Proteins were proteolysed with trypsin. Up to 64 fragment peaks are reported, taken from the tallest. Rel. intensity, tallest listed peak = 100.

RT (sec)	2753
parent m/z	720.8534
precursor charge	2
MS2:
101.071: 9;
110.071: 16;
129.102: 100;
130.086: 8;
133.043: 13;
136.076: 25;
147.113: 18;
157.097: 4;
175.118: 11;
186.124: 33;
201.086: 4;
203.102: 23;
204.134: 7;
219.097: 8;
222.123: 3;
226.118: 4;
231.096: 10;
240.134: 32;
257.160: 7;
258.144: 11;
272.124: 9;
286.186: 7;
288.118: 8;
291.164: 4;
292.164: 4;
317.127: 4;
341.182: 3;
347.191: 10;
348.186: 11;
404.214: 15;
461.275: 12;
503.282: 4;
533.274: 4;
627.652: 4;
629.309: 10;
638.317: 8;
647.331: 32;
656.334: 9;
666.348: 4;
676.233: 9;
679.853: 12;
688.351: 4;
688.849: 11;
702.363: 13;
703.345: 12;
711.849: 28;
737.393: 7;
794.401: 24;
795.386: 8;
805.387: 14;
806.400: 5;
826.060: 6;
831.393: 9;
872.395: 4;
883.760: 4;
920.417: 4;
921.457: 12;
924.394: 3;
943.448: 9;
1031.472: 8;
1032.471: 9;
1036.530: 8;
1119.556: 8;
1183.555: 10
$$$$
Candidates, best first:
* EKM(ox)ELFGSVGKAE: 99%
Modified residues: oxidation on M3; Chemical formula: C62H101N15O22S; Calculated monoisotopic mass: 1439.6966 Da; Intensity explained: 30%; Bond coverage: 9 of 12; Observed mass: 1439.692 Da; Order taken from the database: E4-L5, G7-S8, A12-E13
Peaks accounted for: 201.086 = y2-H2O+; 219.097 = y2+; 240.134 = b2-H2O+; 257.160 = int GKA; 258.144 = b2+; 341.182 = b3-CH4SO+; 347.191 = y3+; 404.214 = y4+; 503.282 = y5+; 638.317 = b12-H2O++; 647.331 = y7+; 656.334 = y12++; 688.849 = prec-CH4SO++; 711.849 = prec-H2O++; 794.401 = y8+; 920.417 = b8-H2O+; 1036.530 = y10+; 1183.555 = y11+